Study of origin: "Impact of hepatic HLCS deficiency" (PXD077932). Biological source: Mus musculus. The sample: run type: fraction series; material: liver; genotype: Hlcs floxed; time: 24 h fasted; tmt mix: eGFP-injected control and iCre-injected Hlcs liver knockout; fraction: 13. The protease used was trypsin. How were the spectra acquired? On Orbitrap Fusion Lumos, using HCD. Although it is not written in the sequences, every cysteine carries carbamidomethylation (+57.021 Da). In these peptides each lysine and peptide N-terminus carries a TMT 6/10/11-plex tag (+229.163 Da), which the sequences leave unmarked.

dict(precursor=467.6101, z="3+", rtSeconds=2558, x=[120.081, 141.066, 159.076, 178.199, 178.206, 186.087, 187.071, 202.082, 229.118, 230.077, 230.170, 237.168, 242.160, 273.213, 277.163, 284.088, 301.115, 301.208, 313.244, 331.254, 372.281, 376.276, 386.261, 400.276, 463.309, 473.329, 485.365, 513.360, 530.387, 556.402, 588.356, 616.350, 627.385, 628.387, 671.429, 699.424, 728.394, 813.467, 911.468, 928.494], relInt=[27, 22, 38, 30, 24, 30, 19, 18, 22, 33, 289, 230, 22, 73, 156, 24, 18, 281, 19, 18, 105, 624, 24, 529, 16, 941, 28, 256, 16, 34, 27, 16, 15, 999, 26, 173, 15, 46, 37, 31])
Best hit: AVLDANDPK (confident)
Monoisotopic mass: 1399.8077 Da | Precursor error: +0.6 ppm | Bonds covered: 8 of 8 | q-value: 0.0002 | From protein: Sterol-4-alpha-carboxylate 3-dehydrogenase, decarboxylating (Nsdhl, Q9R1J0) | Location: 171-179 | Measured neutral mass: 1399.808 Da | Residues the ladder does not order: none
Labelled peaks: internal-DA-CO = 159.076, internal-AN = 186.087, internal-DA = 187.071, internal-ND-CO = 202.082, internal-LD = 229.118, internal-ND = 230.077, whole tag = 230.170, y2++ = 237.168, a1 = 273.213, internal-DAN = 301.115, b1 = 301.208, a2 = 372.281, y1 = 376.276, b2 = 400.276, y2 = 473.329, a3 = 485.365, b3 = 513.360, y3 = 588.356, b4 = 628.387, a5 = 671.429, b5 = 699.424, b6 = 813.467, b7-NH3 = 911.468, b7 = 928.494